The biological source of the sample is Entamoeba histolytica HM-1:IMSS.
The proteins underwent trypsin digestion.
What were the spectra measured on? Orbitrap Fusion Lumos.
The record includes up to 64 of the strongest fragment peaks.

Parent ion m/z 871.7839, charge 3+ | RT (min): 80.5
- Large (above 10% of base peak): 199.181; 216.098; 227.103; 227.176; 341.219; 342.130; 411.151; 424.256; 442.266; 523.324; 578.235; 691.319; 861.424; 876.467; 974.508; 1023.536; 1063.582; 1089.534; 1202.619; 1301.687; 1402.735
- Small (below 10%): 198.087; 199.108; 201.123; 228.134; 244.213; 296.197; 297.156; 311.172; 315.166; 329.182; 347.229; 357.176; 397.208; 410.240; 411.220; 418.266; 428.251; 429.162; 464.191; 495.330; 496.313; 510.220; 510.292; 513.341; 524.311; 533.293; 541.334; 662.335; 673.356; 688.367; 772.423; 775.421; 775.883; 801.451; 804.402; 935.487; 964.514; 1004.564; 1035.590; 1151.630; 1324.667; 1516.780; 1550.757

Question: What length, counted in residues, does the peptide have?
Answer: Peptide length = 23 residues.

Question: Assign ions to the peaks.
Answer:
mz,ion
347.229,y3 +SIK
418.266,y4 +A
533.293,y5 +D
662.335,y6 +E
775.421,y7 +I
876.467,y8 +T
1023.536,y9 +F
1324.667,y12 +DSV
1550.757,y14 +PE
775.883,y14++
688.367,b6
801.451,b7 +I
964.514,b8 +Y
1063.582,b9 +V
201.123,y4-NH3++
1089.534,b19-H2O++
1035.590,a9
342.130,internal-PED
397.208,internal-PEGI
429.162,internal-PEDS
510.292,internal-PEGII
673.356,internal-PEGIIY

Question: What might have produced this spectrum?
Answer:
1. KYPEGIIYVPEDSVFTIEDASIK [99%]
Likely also present: LLNTVIDLGLINC(cam)ER [z=2] - b2 227.176, b3 341.219, b4 442.266, y3 464.191, b5 541.334, y4 578.235, y5 691.319, y6 804.402, y7 861.424, y8 974.508, y10 1202.619, y11 1301.687, y12 1402.735, y13 1516.780